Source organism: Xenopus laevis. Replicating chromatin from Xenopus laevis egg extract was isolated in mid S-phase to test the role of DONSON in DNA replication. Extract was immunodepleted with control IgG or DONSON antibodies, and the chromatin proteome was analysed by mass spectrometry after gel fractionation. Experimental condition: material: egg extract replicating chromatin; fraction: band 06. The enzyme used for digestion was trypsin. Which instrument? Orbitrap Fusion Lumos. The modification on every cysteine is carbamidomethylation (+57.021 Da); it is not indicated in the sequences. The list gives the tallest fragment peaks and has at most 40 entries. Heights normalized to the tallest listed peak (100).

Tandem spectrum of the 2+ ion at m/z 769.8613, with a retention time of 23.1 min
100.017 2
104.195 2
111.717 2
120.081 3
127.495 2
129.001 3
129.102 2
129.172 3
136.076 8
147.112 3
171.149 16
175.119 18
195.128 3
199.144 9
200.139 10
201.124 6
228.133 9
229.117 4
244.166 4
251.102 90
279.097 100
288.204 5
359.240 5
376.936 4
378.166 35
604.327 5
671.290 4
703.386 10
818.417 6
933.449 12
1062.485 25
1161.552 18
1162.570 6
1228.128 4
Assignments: y1 +R at 175.119 | y2 +I at 288.204 | y3 +A at 359.240 | y5 +NM at 604.327 | y6 +V at 703.386 | y7 +D at 818.417 | y8 +D at 933.449 | y9 +E at 1062.485 | y10 +V at 1161.552 | b2 +DY at 279.097 | b3 +V at 378.166 | a2 at 251.102 | int VV-CO at 171.149 | int VV at 199.144 | int VE-CO at 201.124 | int VE at 229.117 | Y immonium at 136.076
Candidates: {"DYVVEDDVNMAIR": 0.99}
Molecular formula: C65H103N17O24S; Calculated mass: 1537.7083 Da; Precursor mass error: -0.1 ppm; Share of listed intensity explained: 85%; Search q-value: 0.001; Order not fixed by the main ion series: D1-Y2, N9-M10